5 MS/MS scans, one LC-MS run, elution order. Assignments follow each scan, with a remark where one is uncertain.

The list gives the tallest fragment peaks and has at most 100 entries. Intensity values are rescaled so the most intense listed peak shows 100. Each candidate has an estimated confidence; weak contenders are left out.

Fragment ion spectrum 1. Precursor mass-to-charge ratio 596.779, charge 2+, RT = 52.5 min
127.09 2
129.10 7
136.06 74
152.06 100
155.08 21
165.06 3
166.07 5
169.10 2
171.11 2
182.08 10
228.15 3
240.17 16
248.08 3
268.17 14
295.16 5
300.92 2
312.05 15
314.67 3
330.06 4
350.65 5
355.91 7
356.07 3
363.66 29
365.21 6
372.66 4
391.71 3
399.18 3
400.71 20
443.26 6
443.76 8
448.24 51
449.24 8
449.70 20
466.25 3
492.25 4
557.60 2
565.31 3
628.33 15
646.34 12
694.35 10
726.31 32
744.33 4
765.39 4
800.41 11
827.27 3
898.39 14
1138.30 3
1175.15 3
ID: RAHT(ph)PTPGIY (moderate); or RAHTPT(ph)PGIY (very weak)
Positional isomers that this scan does not fully resolve.
Interpreted peaks (best match): y(1) = 182.08; b(2) = 228.15; int PGI = 268.17; y(2) = 295.16; b(6)-H2O^2+ = 363.66; b(3) = 365.21; b(6)^2+ = 372.66; b(8)-H3PO4^2+ = 400.71; b(4)-H3PO4 = 448.24; y(4) = 449.24; b(8)^2+ = 449.70; b(6)-H3PO4 = 646.34; b(6)-H2O = 726.31; b(6) = 744.33; b(8)-H3PO4 = 800.41; b(8) = 898.39

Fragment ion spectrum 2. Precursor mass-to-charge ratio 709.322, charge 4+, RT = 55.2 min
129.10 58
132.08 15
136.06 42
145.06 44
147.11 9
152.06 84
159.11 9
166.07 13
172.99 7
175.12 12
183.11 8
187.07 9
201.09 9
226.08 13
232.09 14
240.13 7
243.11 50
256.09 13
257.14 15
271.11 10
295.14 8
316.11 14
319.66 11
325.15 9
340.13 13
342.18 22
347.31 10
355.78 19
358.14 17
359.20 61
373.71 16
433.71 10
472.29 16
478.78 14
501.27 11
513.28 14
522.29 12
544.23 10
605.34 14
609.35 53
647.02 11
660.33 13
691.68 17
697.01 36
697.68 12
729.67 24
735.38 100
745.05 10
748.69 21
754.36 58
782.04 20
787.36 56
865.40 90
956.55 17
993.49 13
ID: SGSGS(ph)VGN(deam)GSSRYSPSQNSPIHHIPSR at M+1 (moderate)
Interpreted peaks: b(2) = 145.06; y(1) = 175.12; b(3) = 232.09; b(4)-H2O = 271.11; y(3)-NH3 = 342.18; b(5)-H3PO4 = 358.14; y(3) = 359.20; y(6)^2+ = 373.71; y(4) = 472.29; y(8)^2+ = 478.78; y(9)^2+ = 522.29; y(5) = 609.35; y(13)^2+ = 735.38; y(8) = 956.55

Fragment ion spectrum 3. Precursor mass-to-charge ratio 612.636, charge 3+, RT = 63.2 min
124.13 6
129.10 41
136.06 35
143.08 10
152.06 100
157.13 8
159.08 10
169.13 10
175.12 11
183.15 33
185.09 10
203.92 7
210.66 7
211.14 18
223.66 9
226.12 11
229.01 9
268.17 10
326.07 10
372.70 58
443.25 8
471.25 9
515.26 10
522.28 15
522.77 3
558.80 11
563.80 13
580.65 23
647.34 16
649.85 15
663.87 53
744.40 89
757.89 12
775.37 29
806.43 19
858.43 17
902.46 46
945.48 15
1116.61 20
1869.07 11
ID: ASS(ph)PSPLTIGTPESQRK (weak); or ASSPS(ph)PLTIGTPESQRK (very weak)
Positional isomers that this scan does not fully resolve.
Interpreted peaks (best match): y(1)-H2O = 129.10; b(2) = 159.08; b(3) = 326.07; y(6)^2+ = 372.70; y(10)^2+ = 558.80; y(5) = 647.34; y(12)^2+ = 663.87; y(6) = 744.40; y(8) = 902.46

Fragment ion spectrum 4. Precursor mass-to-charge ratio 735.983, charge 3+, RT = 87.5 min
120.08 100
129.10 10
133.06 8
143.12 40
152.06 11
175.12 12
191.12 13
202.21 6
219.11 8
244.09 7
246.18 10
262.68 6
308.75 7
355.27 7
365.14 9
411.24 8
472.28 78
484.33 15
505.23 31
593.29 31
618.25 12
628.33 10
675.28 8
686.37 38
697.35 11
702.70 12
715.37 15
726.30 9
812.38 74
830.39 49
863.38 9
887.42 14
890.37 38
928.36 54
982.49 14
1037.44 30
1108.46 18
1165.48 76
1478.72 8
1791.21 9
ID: FAMMHGGTGFAGIDSSS(ph)PEVK (moderate); or FAMMHGGTGFAGIDSS(ph)SPEVK (very weak)
Positional isomers that this scan does not fully resolve.
Interpreted peaks (best match): F immonium = 120.08; y(1)-H2O = 129.10; a(2) = 191.12; b(2) = 219.11; y(2) = 246.18; y(4) = 472.28; b(5) = 618.25; y(6)-H3PO4 = 628.33; b(6) = 675.28; y(7)-H3PO4 = 715.37; y(6) = 726.30; y(8)-H3PO4 = 830.39; y(17)^2+ = 863.38; b(9) = 890.37; y(8) = 928.36; b(10) = 1037.44; b(11) = 1108.46; b(12) = 1165.48

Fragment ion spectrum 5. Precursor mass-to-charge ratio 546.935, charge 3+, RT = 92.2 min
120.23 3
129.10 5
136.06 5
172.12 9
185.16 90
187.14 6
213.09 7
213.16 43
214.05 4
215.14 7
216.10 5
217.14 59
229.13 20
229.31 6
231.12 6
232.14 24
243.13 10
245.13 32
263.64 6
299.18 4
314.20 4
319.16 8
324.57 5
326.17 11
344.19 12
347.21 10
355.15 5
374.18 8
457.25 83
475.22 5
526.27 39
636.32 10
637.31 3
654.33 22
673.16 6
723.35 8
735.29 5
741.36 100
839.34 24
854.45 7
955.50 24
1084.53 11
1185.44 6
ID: LVMLETLSQS(ph)PQGR (very strong)
Interpreted peaks: a(2) = 185.16; int TL-CO = 187.14; b(2) = 213.16; int TL = 215.14; int SQ = 216.10; int ML-CO = 217.14; y(4)^2+ = 229.13; int VM = 231.12; y(2) = 232.14; int LE = 243.13; int ML = 245.13; y(5)-H3PO4^2+ = 263.64; b(3) = 344.19; int MLE = 374.18; y(4) = 457.25; int MLET = 475.22; y(5)-H3PO4 = 526.27; y(6)-H3PO4 = 654.33; y(6)-NH3 = 735.29; y(7)-H3PO4 = 741.36; y(7) = 839.34; y(8)-H3PO4 = 854.45; y(9)-H3PO4 = 955.50; y(10)-H3PO4 = 1084.53

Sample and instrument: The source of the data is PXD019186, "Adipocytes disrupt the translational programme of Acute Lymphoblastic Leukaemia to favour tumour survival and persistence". Sample organism: Homo sapiens. Recorded for this sample: strain: Nalm-6; material: leukaemia cells isolated from co-culture; health: acute lymphoblastic leukaemia; medium: RPMI 1640 with 10% FBS; extract: phosphopeptides (TiO2 enrichment). Protein digestion was performed with trypsin. Source instrument: Q Exactive.